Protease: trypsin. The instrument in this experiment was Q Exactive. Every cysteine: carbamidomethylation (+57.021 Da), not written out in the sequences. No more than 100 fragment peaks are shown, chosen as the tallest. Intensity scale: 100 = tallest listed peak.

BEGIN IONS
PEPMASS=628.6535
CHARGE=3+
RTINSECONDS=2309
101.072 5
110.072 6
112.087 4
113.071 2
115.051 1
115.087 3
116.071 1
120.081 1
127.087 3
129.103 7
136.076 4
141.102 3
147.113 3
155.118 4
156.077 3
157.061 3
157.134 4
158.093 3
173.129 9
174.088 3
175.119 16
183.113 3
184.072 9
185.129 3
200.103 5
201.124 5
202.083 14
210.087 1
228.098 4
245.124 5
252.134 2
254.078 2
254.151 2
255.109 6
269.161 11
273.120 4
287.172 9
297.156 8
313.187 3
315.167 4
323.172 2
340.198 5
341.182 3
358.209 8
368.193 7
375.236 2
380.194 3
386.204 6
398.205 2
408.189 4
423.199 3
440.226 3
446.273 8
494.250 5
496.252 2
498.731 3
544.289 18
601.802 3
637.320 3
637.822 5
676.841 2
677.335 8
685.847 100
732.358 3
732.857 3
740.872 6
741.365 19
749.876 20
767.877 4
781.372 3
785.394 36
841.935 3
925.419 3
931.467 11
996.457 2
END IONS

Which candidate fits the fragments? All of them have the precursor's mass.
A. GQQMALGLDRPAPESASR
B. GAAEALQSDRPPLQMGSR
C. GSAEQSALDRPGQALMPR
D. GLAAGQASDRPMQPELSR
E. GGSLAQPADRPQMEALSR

Answer: E
Matched b and y ions stand at 2 for A, 2 for B, 2 for C, 3 for D and 15 for E.

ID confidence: confident, 99%
Annotated peaks:
- 101.072: immonium Q
- 112.087: immonium R-NH3
- 115.051: b2
- 157.134: internal LA-CO
- 158.093: y1-NH3
- 173.129: internal SL-CO
- 174.088: a3
- 175.119: y1
- 183.113: internal SL-H2O
- 184.072: b3-H2O
- 185.129: internal LA
- 200.103: internal AQ
- 201.124: internal SL
- 202.083: b3
- 245.124: y2-NH3
- 287.172: a4
- 297.156: b4-H2O
- 313.187: internal LAQ
- 315.167: b4
- 358.209: y3-NH3
- 368.193: b5-H2O
- 375.236: y3
- 386.204: b5
- 440.226: internal PADR
- 446.273: y4
- 496.252: b6-H2O
- 544.289: y9²⁺
- 601.802: y10²⁺
- 637.320: y11²⁺
- 676.841: y12-H2O²⁺
- 677.335: y12-NH3²⁺
- 685.847: y12²⁺
- 740.872: y13-H2O²⁺
- 741.365: y13-NH3²⁺
- 749.876: y13²⁺
- 785.394: y14²⁺
- 841.935: y15²⁺
- 931.467: y8